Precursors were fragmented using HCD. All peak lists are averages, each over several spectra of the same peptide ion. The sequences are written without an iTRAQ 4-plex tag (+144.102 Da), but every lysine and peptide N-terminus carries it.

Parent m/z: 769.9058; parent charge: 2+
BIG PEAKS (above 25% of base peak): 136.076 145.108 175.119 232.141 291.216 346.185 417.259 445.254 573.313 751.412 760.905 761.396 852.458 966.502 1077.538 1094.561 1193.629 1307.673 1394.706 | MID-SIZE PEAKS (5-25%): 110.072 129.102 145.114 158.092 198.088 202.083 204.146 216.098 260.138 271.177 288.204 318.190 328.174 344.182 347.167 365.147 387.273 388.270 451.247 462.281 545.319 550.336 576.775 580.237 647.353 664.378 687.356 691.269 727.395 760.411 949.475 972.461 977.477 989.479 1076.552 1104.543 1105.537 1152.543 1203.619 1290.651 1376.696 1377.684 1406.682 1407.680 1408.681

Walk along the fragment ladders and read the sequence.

Precursor m/z 769.9058 at 2+ works out to 1537.797 Da neutral mass.

y fragments, read from the C-terminus, starting with one water and one proton (19.018):
y1 175.119: +156.101 = R
y2 288.204: +113.085 = L/I
y3 387.273: +99.069 = V
y4 550.336: +163.063 = Y
y5 664.378: +114.042 = N
y6 751.412: +87.034 = S
y7 852.458: +101.046 = T
y8 966.502: +114.044 = N
y9 1094.561: +128.059 = Q
y10 1193.629: +99.068 = V
y11 1307.673: +114.044 = N
What is left from the last y ion to MH+: 231.13 = S with the terminal +144.10

For the b series, read from the N-terminus and start from a proton (1.007):
b1 232.141: +231.134 = S with the terminal +144.10
b2 346.185: +114.044 = N
b3 445.254: +99.069 = V
b4 573.313: +128.059 = Q
b5 687.356: +114.043 = N
b ion 989.479: +302.123 = residues not identified by this step
b ion 1152.543: +163.064 = Y
Remaining mass between the last b ion and MH+ - H2O: 368.25 = residues not identified by this step

With a calculated mass of 1537.797 Da, SNVQNTSNYVLR is the matched peptide. These steps cannot tell L from I.

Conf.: 99%
Ions assigned: 175.119 -> y1; 288.204 -> y2; 387.273 -> y3; 550.336 -> y4; 664.378 -> y5; 751.412 -> y6; 852.458 -> y7; 966.502 -> y8; 1094.561 -> y9; 1193.629 -> y10; 1307.673 -> y11; 232.141 -> b1; 346.185 -> b2; 445.254 -> b3; 573.313 -> b4; 687.356 -> b5; 989.479 -> b8; 1152.543 -> b9; 158.092 -> y1-NH3; 271.177 -> y2-NH3; 647.353 -> y5-NH3; 949.475 -> y8-NH3; 1076.552 -> y9-H2O; 1077.538 -> y9-NH3; 1290.651 -> y11-NH3; 328.174 -> b2-H2O; 972.461 -> b8-NH3; 204.146 -> a1; 318.190 -> a2; 417.259 -> a3; 545.319 -> a4; 760.905 -> p-H2O^2; 761.396 -> p-NH3^2; 198.088 -> internal NT-H2O; 202.083 -> internal SN; 216.098 -> internal NT; 365.147 -> internal SNY; 136.076 -> imm(Y); 145.108 -> tag ion; 388.270 -> y3 iso1